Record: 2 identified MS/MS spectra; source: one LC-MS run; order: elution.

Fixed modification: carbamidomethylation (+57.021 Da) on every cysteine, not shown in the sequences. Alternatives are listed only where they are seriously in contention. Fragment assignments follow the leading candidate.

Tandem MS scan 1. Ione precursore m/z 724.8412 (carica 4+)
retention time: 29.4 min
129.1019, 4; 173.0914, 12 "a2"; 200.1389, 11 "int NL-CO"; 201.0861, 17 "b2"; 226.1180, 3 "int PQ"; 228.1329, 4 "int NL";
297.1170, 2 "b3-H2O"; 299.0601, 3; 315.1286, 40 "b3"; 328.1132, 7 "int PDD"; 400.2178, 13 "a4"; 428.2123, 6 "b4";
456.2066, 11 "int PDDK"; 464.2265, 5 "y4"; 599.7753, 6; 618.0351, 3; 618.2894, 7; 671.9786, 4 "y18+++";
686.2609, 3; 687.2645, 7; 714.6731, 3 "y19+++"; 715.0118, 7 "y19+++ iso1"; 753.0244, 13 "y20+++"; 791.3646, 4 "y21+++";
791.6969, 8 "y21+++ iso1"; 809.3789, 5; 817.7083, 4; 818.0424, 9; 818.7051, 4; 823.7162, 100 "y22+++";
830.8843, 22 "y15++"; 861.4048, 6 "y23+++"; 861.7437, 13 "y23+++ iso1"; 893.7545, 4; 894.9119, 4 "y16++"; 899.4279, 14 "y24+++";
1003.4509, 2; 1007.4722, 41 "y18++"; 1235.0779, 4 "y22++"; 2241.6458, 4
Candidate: AENLPDDKPQQPTRPQEQSTGDTMGR [0.90]

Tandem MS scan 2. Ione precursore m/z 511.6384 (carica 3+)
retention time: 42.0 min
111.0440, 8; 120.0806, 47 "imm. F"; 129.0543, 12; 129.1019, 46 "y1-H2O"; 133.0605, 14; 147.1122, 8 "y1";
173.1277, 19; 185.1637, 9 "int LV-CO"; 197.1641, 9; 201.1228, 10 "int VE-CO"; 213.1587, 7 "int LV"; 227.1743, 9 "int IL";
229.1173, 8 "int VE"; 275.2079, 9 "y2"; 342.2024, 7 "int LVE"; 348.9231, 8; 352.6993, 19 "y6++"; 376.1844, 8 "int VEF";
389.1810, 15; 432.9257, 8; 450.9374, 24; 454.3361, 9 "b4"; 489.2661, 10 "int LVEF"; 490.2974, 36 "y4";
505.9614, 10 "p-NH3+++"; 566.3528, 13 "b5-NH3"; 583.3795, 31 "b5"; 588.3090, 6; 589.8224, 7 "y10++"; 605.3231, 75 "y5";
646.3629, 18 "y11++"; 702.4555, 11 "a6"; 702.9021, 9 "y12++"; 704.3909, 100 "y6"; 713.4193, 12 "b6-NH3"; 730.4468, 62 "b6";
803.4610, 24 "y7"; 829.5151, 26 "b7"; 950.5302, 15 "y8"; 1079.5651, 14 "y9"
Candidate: KILVEFVVDSQKK [0.99]

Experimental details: Organism of origin: Homo sapiens. Fragmented by HCD.